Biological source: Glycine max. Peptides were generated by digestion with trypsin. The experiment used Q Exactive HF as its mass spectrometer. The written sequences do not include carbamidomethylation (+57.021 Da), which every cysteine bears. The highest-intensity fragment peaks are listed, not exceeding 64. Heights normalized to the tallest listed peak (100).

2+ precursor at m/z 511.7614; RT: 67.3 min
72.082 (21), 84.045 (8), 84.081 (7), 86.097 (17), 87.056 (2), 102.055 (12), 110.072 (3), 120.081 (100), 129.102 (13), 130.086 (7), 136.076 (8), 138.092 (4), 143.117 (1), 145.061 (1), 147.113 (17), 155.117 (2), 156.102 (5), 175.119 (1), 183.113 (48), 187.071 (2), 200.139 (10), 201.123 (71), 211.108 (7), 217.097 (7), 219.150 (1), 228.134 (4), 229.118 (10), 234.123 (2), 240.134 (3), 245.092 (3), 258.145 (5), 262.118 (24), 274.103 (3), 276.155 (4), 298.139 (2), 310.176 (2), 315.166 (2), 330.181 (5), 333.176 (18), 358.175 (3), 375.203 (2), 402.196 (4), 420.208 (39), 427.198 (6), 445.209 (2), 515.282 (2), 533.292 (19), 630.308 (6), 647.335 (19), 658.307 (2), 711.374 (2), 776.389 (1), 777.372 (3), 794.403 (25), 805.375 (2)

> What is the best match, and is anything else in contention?
EVFNISGEK (almost certain)

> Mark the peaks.
72.082 → imm V
84.045 → imm E-H2O
84.081 → imm K-NH3
86.097 → imm L/I
87.056 → imm N
102.055 → a1
120.081 → imm F
129.102 → y1-H2O
130.086 → y1-NH3
145.061 → internal SG
147.113 → y1
187.071 → internal GE
200.139 → internal NI-CO
201.123 → a2
211.108 → b2-H2O
228.134 → internal NI
229.118 → b2
234.123 → internal FN-CO
258.145 → y2-H2O
262.118 → internal FN
274.103 → internal SGE
276.155 → y2
315.166 → y3-H2O
333.176 → y3
358.175 → b3-H2O
375.203 → internal FNI
402.196 → y4-H2O
420.208 → y4
515.282 → y5-H2O
533.292 → y5
630.308 → y6-NH3
647.335 → y6
776.389 → y7-H2O
777.372 → y7-NH3
794.403 → y7

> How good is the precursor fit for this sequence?
The calculated m/z is 511.7613, so the error is +0.2 ppm.